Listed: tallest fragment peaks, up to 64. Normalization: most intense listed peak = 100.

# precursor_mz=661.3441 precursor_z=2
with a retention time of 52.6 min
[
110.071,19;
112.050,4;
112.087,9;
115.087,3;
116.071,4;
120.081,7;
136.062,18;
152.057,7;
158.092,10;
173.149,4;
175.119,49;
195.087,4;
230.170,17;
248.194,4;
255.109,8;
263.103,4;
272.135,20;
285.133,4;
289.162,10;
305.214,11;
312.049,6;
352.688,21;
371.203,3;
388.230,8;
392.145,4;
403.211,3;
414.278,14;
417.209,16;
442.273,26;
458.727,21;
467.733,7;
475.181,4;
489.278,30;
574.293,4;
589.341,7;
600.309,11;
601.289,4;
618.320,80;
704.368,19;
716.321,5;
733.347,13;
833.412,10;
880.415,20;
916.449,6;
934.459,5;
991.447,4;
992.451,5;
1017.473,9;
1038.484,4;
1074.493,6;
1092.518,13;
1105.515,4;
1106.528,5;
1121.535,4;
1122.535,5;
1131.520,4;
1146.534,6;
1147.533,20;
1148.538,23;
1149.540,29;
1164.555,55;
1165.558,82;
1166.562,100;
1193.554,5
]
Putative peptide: [TMTpro]-HFDETVNR (99%)
Elemental formula: C51[13C]7H89N15[15N]2O18
Theoretical neutral mass: 1320.6747 Da
Mass error: -0.8 ppm
Explained intensity: 48%
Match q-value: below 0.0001
Species: Homo sapiens
Neutral mass: 1320.674 Da
Order not shown by the fragments: none
Explained peaks: 110.071 is H immonium, 112.087 is R-NH3 immonium, 120.081 is F immonium, 158.092 is y1-NH3, 175.119 is y1, 263.103 is FD internal, 272.135 is y2-NH3, 289.162 is y2, 305.214 is cleaved tag, 371.203 is y3-NH3, 388.230 is y3, 392.145 is FDE internal, 414.278 is a1, 417.209 is b4²⁺, 442.273 is b1, 458.727 is b5-H2O²⁺, 467.733 is b5²⁺, 489.278 is y4, 574.293 is b7²⁺, 589.341 is b2, 600.309 is y5-H2O, 601.289 is y5-NH3, 618.320 is y5, 704.368 is b3, 716.321 is y6-NH3, 733.347 is y6, 833.412 is b4, 880.415 is y7, 916.449 is b5-H2O, 934.459 is b5

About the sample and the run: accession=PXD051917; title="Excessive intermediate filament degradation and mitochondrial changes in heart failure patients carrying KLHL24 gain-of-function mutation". Biological source: Homo sapiens. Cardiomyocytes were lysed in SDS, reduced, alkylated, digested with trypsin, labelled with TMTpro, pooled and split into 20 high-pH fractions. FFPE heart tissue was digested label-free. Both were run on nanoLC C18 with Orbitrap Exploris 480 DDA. Digested with trypsin. Fragmentation by HCD; spectra measured on Orbitrap Exploris 480.